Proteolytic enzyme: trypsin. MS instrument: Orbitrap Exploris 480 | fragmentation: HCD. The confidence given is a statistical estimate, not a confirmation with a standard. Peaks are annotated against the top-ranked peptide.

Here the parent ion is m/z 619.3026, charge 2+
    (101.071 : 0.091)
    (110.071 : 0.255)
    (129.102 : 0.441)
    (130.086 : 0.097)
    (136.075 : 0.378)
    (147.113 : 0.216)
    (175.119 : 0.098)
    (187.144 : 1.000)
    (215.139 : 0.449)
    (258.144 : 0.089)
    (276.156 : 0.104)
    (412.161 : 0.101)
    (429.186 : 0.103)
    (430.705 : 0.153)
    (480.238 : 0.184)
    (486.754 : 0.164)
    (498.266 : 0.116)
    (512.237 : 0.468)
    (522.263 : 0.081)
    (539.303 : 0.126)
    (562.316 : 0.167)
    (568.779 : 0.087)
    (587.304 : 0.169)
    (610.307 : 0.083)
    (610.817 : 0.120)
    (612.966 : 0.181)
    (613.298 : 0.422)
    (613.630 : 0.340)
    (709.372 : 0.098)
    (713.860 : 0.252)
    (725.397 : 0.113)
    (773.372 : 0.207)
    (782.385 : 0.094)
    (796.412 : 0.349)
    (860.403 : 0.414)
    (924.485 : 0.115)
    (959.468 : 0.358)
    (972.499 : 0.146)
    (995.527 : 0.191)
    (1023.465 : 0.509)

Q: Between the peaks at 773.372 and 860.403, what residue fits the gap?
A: Delta = 87.031; match: serine (S) (residue mass 87.032).

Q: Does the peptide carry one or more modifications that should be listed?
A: Yes. Modification list: oxidation on M6.

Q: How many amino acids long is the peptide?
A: 10 residues long.

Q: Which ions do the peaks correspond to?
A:
imm(H)	110.071
imm(Y)	136.075
y1	175.119
a2	187.144
b2	215.139
y7++	430.705
y8-CH4SO++	480.238
y8++	512.237
y4	539.303
y9++	568.779
parent-CH4SO++	587.304
y6-CH4SO	709.372
y6	773.372
y7	860.403
y8-CH4SO	959.468
y8	1023.465

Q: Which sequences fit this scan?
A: TLYSSM[Oxidation]HNIR [very strong, 99%]

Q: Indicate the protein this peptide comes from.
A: Alanine dehydrogenase (ald, A0A6N2W618, Bacteroides intestinalis), residues 217 to 226.

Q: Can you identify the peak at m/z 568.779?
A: The annotation at m/z 568.779 is y9++, which stands for the last 9 residues (LYSSMHNIR), charge 2+.